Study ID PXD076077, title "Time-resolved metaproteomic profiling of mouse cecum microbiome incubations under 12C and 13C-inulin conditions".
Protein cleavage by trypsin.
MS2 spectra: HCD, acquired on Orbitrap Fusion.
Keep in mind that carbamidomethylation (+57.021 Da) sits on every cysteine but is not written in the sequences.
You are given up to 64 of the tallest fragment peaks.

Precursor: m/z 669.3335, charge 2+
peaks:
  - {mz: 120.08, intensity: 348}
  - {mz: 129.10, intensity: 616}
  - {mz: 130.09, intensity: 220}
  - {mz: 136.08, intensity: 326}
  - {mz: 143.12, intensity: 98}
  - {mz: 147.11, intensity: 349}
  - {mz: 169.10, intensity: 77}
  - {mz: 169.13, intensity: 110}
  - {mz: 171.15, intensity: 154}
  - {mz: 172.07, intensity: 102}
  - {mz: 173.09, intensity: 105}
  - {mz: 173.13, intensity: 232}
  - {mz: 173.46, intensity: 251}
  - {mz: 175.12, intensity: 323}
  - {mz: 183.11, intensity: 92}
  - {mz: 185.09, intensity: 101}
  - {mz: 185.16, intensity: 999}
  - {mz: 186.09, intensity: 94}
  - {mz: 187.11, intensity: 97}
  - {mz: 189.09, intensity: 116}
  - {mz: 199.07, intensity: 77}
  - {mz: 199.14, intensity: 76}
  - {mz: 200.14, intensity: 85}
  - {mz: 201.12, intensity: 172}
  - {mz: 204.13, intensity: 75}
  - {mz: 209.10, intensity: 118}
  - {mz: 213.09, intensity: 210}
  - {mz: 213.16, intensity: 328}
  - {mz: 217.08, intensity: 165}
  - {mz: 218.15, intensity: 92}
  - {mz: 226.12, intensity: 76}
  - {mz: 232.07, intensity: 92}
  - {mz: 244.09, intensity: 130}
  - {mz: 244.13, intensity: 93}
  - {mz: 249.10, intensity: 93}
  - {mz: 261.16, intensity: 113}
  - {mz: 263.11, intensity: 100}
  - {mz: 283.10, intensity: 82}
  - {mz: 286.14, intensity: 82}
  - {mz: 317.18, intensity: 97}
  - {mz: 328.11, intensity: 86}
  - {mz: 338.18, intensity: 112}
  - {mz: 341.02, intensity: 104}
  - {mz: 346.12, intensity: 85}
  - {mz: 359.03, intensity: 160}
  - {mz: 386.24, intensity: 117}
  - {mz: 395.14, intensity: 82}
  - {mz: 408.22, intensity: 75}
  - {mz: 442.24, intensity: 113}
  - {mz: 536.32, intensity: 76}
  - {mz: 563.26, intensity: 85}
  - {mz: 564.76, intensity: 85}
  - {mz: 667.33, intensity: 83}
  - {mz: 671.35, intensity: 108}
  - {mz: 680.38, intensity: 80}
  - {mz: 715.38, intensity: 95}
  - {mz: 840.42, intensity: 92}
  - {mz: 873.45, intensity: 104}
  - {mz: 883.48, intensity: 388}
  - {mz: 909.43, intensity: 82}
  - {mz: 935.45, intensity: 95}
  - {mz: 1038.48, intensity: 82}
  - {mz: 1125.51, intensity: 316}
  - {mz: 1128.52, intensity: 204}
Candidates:
* VISEEEDKFNK [0.99]
Modifications: none
Molecular formula: C58H92N14O22
Precursor mass error: +1.0 ppm
Intensity explained: 39%
Bond coverage: 7 of 10
Observed mass: 1336.652 Da
Ion assignments:
mz,ion
147.11,y1
261.16,y2
408.22,y3
536.32,y4
909.43,y7
1038.48,y8
1125.51,y9
563.26,y9++
213.16,b2
129.10,y1-H2O
130.09,y1-NH3
244.13,y2-NH3
185.16,a2
328.11,SEE-H2O internal
346.12,SEE internal
120.08,imm. F